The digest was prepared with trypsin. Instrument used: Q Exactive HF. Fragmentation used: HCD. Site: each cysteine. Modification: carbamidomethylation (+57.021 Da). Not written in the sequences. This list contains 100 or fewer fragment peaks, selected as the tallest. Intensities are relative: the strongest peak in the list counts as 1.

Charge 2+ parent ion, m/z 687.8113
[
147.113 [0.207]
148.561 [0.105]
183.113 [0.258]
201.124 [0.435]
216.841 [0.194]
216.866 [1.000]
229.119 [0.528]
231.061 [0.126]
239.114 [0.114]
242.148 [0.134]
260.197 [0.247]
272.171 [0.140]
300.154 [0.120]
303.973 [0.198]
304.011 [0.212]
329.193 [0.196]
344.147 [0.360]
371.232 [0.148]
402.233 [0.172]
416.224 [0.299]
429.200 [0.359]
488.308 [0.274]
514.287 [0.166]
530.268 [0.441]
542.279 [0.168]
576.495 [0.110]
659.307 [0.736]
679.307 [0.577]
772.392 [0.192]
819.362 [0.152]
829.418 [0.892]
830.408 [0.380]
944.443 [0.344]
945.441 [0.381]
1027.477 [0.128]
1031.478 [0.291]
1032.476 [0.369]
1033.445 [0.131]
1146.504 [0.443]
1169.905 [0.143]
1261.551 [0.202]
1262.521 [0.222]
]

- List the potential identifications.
  LDDSN(deam)GIENSGPR
Reliability: 98%

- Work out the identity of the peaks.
  a2 201.124
b2 229.119
int DD 231.061
y2 272.171
int GIE 300.154
y3 329.193
b3 344.147
y4 416.224
y5 530.268
y6 659.307
p-NH3++ 679.307
y7 772.392
y8 829.418
y9 944.443
y9 isotope 945.441
y10 1031.478
y10 isotope 1032.476
y11 1146.504

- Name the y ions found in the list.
  y2, y3, y4, y5, y6, y7, y8, y9, y10 and y11.